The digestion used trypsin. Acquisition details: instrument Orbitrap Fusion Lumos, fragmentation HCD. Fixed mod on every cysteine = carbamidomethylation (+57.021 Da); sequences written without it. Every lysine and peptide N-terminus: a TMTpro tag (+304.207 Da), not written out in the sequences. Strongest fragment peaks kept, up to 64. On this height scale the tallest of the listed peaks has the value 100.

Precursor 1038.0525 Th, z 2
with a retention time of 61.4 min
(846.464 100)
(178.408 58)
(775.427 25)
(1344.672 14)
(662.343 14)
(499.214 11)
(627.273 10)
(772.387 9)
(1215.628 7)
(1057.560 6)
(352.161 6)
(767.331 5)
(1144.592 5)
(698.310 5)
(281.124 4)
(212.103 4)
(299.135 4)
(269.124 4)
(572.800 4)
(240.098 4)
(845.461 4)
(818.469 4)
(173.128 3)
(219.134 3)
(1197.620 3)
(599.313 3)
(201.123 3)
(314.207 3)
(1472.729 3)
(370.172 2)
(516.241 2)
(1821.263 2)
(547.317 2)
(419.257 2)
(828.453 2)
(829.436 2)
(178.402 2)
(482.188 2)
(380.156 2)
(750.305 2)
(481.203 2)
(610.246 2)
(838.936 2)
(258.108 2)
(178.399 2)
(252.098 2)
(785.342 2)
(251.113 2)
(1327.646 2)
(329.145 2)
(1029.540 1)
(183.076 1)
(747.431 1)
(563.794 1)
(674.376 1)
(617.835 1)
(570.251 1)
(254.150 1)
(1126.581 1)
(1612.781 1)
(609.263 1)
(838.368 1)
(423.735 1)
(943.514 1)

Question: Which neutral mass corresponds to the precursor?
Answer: 2074.090 Da, i.e. (m/z − 1.00728) × 2.

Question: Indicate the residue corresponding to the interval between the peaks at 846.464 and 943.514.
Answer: For a gap of 97.050, the match is proline (P), with residue mass 97.053.

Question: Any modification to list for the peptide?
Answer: No, nothing to report.

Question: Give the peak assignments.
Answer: 219.134 = y2 +SL, 419.257 = b1 +N, 547.317 = b2 +Q, 662.343 = b3 +D, 775.427 = b4 +L, 846.464 = b5 +A, 943.514 = b6 +P, 1057.560 = b7 +N, 1144.592 = b8 +S, 1215.628 = b9 +A, 1344.672 = b10 +E, 1472.729 = b11 +Q, 201.123 = y2-H2O, 314.207 = y3-H2O, 828.453 = b5-H2O, 829.436 = b5-NH3, 1126.581 = b8-H2O, 1197.620 = b9-H2O, 1327.646 = b10-NH3, 1612.781 = b13-H2O, 747.431 = a4, 818.469 = a5, 1029.540 = prec-NH3²⁺, 212.103 = PN internal, 240.098 = EQ-H2O internal, 258.108 = EQ internal, 281.124 = PNS-H2O internal, 299.135 = PNS internal, 329.145 = AEQ internal, 370.172 = APNS internal, 499.214 = PNSAE internal, 627.273 = PNSAEQ internal

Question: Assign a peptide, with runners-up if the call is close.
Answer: NQDLAPNSAEQASILSL (prob. 0.99)

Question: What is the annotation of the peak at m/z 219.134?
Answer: At m/z 219.134 the ion is y2, which denotes the last 2 residues (SL), charge 1+.

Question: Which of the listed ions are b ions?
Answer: b1, b2, b3, b4, b5, b6, b7, b8, b9, b10 and b11.

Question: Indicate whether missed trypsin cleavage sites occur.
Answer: Count: 0.